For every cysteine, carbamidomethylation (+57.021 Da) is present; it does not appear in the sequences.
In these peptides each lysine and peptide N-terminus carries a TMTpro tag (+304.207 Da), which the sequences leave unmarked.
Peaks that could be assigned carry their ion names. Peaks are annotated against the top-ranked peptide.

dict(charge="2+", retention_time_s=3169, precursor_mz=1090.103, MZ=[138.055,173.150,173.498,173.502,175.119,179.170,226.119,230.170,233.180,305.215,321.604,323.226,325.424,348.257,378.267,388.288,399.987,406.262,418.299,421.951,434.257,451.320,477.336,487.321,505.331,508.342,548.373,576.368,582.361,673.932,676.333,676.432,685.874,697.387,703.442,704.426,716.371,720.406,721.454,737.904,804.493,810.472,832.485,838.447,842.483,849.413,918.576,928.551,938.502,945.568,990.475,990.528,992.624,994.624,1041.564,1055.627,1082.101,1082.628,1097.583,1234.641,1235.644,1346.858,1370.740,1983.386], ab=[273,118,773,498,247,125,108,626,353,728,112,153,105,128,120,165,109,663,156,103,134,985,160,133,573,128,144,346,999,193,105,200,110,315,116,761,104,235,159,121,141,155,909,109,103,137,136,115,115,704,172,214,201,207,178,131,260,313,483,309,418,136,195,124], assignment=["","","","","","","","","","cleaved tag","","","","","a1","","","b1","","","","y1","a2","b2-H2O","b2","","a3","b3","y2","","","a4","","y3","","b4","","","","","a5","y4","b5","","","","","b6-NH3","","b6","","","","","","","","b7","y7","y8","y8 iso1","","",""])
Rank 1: TVAQQIHGTEIDMK
Posterior probability: 0.99
Modified residues: only the fixed ones | Chemical formula: C82[13C]14H161N21[15N]4O29S | Matched intensity: 55% | Backbone bonds with an ion: 11 of 13 | Protein match: Guanylate cyclase soluble subunit beta-1 (Gucy1b1, P20595) | Order not fixed by the main ion series: G8-E10

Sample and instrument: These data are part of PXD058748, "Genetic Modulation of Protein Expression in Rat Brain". The sample under study is from Rattus norvegicus. Sample details: material: whole brain. The proteins had been digested by trypsin. Instrument: Orbitrap Fusion, HCD.